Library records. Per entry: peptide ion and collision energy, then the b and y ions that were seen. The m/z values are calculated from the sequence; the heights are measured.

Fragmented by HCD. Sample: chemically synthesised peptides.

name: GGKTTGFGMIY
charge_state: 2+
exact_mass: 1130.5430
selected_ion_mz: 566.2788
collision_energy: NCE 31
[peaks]
182.081 88 y1, 243.145 4 b3, 295.165 40 y2, 344.193 6 b4, 353.680 4 b8++,
419.200 3 b9++, 445.241 6 b5, 502.262 4 b6, 537.768 1 y10++, 649.330 12 b7,
706.352 44 b8, 837.392 100 b9, 950.476 22 b10
END

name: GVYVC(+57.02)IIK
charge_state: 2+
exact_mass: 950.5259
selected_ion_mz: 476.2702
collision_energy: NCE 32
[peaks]
147.113 13 y1, 157.097 22 b2, 260.197 18 y2, 320.160 9 b3, 373.281 11 y3,
398.225 9 y6++, 533.312 74 y4, 632.380 57 y5, 795.443 100 y6
END

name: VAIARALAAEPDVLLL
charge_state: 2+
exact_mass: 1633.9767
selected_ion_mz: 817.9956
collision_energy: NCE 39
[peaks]
132.102 3 y1, 171.113 11 b2, 245.186 21 y2, 284.197 6 b3, 355.234 3 b4,
383.750 3 b8++, 419.269 3 b9++, 483.790 3 b10++, 511.335 11 b5, 582.372 6 b6,
695.456 15 b7, 766.493 21 b8, 768.461 1 y15++, 837.531 30 b9, 966.573 92 b10,
1178.653 100 b12, 1277.721 15 b13, 1390.805 5 b14
END

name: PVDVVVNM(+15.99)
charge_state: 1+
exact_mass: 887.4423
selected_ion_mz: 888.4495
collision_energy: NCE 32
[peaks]
166.053 6 y1, 197.128 11 b2, 280.096 19 y2, 312.155 69 b3, 379.165 6 y3,
411.224 100 b4, 478.233 3 y4, 510.292 56 b5, 609.361 12 b6, 723.404 3 b7
END

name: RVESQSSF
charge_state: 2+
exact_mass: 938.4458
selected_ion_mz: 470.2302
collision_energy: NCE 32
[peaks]
166.086 100 y1, 253.118 41 y2, 385.219 26 b3, 472.251 22 b4, 600.310 57 b5,
687.342 38 b6, 774.374 39 b7
END

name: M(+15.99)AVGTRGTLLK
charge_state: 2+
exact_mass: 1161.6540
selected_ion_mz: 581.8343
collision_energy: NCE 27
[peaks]
147.113 89 y1, 219.080 54 b2, 260.197 40 y2, 318.148 39 b3, 373.281 6 y3,
394.753 11 y7++, 395.697 9 b8++, 452.239 31 b9++, 472.798 25 y9++, 474.329 5 y4,
508.317 5 y10++, 508.781 13 b10++, 531.350 5 y5, 632.318 7 b6, 788.499 16 y7,
790.388 13 b8, 845.520 70 y8, 903.472 83 b9, 944.589 40 y9, 1015.626 9 y10,
1016.556 100 b10
END

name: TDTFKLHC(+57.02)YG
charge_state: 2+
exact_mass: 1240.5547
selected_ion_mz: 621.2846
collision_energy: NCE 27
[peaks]
217.082 83 b2, 239.103 51 y2, 318.130 42 b3, 399.133 62 y3, 502.237 89 b8++,
513.247 100 y8++, 536.192 38 y4, 570.761 42 y9++, 583.769 37 b9++, 649.276 30 y5,
706.377 23 b6, 777.371 88 y6, 843.436 93 b7, 924.440 59 y7, 1003.467 24 b8,
1025.487 70 y8
END

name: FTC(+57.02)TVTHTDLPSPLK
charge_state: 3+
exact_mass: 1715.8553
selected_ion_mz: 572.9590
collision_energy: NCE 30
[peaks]
147.113 39 y1, 249.123 27 b2, 260.197 8 y2, 271.171 4 y5++, 357.250 26 y3,
444.282 5 y4, 504.280 13 y9++, 541.334 31 y5, 554.803 17 y10++, 604.338 16 y11++,
654.419 20 y6, 654.862 34 y12++, 734.877 100 y13++, 769.445 10 y7, 785.401 51 y14++,
870.493 22 y8, 1007.552 12 y9, 1108.600 13 y10, 1207.668 4 y11
END

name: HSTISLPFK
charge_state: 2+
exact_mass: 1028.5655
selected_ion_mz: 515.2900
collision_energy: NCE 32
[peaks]
147.113 34 y1, 225.098 48 b2, 294.181 24 y2, 320.177 1 b6++, 326.146 4 b3,
368.703 2 b7++, 391.234 100 y3, 439.230 7 b4, 504.318 9 y4, 526.262 15 b5,
591.350 11 y5, 639.346 38 b6, 704.434 6 y6, 736.399 2 b7, 805.482 32 y7,
883.467 6 b8, 892.514 50 y8
END

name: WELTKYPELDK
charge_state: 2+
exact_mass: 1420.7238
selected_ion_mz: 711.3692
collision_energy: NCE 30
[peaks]
147.113 54 y1, 262.140 38 y2, 316.129 100 b2, 375.224 22 y3, 429.213 19 b3,
446.742 5 y7++, 497.266 4 y8++, 504.266 3 y4, 530.261 8 b4, 553.808 43 y9++,
601.319 82 y5, 618.330 26 y10++, 658.356 10 b5, 764.383 67 y6, 821.419 25 b6,
892.477 32 y7, 993.525 65 y8, 1106.609 64 y9, 1160.599 9 b9, 1235.652 15 y10,
1275.626 9 b10
END

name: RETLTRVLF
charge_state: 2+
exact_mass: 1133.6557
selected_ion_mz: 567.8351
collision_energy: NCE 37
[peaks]
166.086 57 y1, 279.170 33 y2, 286.151 11 b2, 301.169 7 b5++, 379.219 100 b6++,
387.199 8 b3, 428.754 22 b7++, 485.296 31 b8++, 500.283 42 b4, 534.340 6 y4,
601.330 21 b5, 635.388 12 y5, 748.472 16 y6, 849.519 51 y7, 978.562 59 y8
END